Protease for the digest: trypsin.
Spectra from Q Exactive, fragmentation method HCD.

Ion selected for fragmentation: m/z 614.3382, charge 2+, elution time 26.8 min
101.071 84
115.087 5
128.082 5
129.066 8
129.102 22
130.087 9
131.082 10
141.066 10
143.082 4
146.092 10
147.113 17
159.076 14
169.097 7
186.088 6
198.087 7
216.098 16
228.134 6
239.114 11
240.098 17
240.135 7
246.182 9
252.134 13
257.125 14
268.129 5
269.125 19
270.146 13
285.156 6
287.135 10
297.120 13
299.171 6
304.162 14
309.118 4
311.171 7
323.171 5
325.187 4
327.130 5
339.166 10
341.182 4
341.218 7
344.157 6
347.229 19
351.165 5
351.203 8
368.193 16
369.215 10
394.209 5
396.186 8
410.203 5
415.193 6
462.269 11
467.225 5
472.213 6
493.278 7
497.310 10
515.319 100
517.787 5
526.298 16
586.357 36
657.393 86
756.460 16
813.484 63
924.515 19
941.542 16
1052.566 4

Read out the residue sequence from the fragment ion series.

Taking the precursor at m/z 614.3382 with its charge of 2+, we get a neutral mass of 1226.662 Da.

y series read C-terminus first; origin at water plus a proton (19.018):
y1 147.113: +128.095 = K
y2 246.182: +99.069 = V
y3 347.229: +101.047 = T
y5 515.319: +168.090 = possibly A + P
y6 586.357: +71.038 = A
y7 657.393: +71.036 = A
y8 756.460: +99.067 = V
y9 813.484: +57.024 = G
y10 941.542: +128.058 = Q
Intact peptide (MH+) less the final y ion: 286.13 = an open gap

b ladder (N-terminus first), start = proton (1.007):
b2 159.076: +158.069 = possibly A + S, or G + T
b3 287.135: +128.059 = Q
b4 415.193: +128.058 = Q
b5 472.213: +57.020 = G

Reading, N- to C-terminus: <gap 158.069>QQGVAA<gap 168.090>TVK (unresolved stretches are given as masses).

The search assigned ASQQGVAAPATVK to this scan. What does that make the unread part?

The gap of 158.069 is AS, calculated 158.069.
The gap of 168.090 is PA, calculated 168.090.
Total: 1226.662 Da calculated, 1226.662 Da from the precursor.

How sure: 99%
Identified fragments:
mz,ion
101.071,imm. Q
115.087,int. AA-28
129.102,y(1)-18
130.087,y(1)-17
131.082,a(2)
141.066,b(2)-18
143.082,int. AA
147.113,y(1)
159.076,b(2)
169.097,int. AP
186.088,int. QG
198.087,int. SQ-18
216.098,int. SQ
228.134,int. GVA
240.135,int. AAP
246.182,y(2)
252.134,int. PAT-18
257.125,int. QQ
269.125,b(3)-18
270.146,int. PAT
285.156,int. QGV
287.135,b(3)
299.171,int. GVAA
311.171,int. AAPA
341.182,int. APAT
344.157,int. SQQ
347.229,y(3)
369.215,int. PATV
415.193,b(4)
462.269,y(10)-18^2
472.213,b(5)
497.310,y(5)-18
515.319,y(5)
526.298,y(11)-18^2
586.357,y(6)
657.393,y(7)
756.460,y(8)
813.484,y(9)
924.515,y(10)-17
941.542,y(10)
1052.566,y(11)-17